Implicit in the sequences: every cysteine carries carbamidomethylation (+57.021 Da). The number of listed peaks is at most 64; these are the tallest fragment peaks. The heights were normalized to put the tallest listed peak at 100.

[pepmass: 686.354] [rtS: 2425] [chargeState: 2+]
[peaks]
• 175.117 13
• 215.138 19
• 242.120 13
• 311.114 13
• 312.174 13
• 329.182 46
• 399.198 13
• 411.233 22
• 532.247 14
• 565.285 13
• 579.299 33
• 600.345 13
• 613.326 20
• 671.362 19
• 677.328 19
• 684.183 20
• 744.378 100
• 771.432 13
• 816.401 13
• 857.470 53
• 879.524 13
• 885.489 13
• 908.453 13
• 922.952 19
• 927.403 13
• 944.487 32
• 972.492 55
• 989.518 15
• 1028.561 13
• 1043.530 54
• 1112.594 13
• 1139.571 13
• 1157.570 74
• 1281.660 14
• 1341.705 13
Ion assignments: {"175.12": "y(1)", "312.17": "y(2)", "744.38": "y(6)", "857.47": "y(7)", "972.49": "y(8)", "1043.53": "y(9)", "1157.57": "y(10)", "579.30": "y(10)++", "215.14": "b(2)", "329.18": "b(3)", "1139.57": "y(10)-H2O"}
Plausible peptides: {"TLNADLMTLSHR": "almost certain"}
Molecular formula: C57H98N18O19S; Theoretical neutral mass: 1370.6976 Da; Share of listed intensity explained: 56%; Bond coverage: 7 of 11; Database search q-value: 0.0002; Observed mass: 1370.693 Da

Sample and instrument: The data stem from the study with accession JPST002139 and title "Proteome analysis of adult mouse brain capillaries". The sample material stems from Mus musculus. Sample details: time: adult. The peptides result from digestion with trypsin. Spectra from TripleTOF 5600.